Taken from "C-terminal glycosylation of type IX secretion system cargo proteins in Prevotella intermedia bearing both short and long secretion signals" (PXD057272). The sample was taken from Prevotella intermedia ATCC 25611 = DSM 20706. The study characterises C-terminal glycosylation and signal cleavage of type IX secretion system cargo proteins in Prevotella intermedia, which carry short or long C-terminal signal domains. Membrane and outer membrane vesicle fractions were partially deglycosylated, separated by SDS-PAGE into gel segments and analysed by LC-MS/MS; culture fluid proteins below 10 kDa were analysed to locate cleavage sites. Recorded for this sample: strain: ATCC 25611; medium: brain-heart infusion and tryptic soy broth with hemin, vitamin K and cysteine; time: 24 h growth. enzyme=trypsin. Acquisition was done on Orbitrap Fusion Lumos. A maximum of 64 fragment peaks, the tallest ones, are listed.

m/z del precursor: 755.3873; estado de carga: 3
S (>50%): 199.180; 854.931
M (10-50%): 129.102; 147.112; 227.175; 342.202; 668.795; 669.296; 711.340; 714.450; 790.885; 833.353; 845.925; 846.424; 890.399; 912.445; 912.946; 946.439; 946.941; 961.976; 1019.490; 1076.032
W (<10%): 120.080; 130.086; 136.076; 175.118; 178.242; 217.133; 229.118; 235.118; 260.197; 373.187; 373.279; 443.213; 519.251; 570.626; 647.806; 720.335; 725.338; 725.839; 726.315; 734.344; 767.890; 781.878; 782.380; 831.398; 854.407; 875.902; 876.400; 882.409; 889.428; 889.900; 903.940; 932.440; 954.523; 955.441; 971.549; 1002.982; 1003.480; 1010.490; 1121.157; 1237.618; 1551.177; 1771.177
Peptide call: ILDVDPFQVLDQEGVGQLIK plus a calcium ion in place of two protons (+37.947 Da), site not determined
Reliability: fairly confident, 90%
Assigned peaks:
Imm-F 120.080
y1-H2O 129.102
y1-NH3 130.086
y1 147.112
a2 199.180
b2 227.175
internal LD 229.118
y2 260.197
b3 342.202
internal PFQ 373.187
y3 373.279
internal LDVD 443.213
y7 714.450
y15-H2O++ 845.925
y15-NH3++ 846.424
y15++ 854.931
y16++ 912.445
y16++ isotope 912.946
y9-NH3 954.523
y17++ 961.976
y9 971.549
y18-H2O++ 1010.490
y18++ 1019.490
y19++ 1076.032
y11 1237.618